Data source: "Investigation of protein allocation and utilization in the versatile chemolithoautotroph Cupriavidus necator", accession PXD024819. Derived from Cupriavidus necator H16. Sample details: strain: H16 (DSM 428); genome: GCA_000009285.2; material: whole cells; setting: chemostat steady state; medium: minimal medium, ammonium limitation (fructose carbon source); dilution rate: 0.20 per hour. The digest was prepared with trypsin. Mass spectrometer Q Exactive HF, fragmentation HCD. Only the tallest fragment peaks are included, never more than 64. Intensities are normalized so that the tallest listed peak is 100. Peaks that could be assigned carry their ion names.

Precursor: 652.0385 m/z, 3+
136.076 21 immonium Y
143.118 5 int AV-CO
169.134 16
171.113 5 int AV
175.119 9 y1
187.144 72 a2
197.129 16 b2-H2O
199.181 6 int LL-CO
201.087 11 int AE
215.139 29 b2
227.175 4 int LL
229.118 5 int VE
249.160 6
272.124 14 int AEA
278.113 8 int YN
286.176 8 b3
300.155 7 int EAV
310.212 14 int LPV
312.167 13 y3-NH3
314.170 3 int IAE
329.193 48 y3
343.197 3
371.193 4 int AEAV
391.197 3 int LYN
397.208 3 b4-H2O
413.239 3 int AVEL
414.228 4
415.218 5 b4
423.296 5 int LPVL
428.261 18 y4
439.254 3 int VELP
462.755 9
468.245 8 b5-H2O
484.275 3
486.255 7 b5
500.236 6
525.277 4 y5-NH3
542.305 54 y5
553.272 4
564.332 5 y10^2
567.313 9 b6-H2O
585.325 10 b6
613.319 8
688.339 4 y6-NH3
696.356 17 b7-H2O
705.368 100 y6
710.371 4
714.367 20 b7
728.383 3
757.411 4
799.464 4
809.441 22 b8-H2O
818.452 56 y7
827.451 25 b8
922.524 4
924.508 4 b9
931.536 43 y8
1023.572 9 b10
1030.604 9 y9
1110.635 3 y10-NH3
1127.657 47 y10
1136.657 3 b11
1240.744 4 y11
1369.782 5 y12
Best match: TIAEAVELPVLLYNVPGR
Confidence: almost certain
Modified residues: none; Elemental formula: C90H148N22O26; Theoretical neutral mass: 1953.0935 Da; Error: +0.1 ppm; Explained intensity: 91%; Bonds covered: 15 of 17; Precursor neutral mass: 1953.094 Da